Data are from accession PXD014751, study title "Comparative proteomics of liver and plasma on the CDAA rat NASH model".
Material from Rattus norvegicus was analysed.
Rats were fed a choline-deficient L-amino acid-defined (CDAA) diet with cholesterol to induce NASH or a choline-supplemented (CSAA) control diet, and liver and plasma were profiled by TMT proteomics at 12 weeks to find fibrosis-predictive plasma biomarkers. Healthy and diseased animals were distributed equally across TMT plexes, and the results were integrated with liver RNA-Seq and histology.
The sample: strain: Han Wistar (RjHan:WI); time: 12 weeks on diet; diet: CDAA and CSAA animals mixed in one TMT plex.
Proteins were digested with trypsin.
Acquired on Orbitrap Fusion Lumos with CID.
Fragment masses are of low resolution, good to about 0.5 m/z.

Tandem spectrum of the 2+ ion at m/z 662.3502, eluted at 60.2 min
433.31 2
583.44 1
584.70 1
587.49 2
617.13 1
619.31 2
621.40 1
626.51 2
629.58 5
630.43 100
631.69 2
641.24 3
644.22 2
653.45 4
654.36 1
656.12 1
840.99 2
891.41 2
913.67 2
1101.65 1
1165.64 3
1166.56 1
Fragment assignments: 433.31 [y2 +GK[TMT6plex]]; 891.41 [b6]; 653.45 [prec-18^2]
Peptide call: [TMT6plex]-AQM[Oxidation]EGEGK[TMT6plex]
Reliability: low, 45%
Could also be: -
Measured neutral mass: 1322.686 Da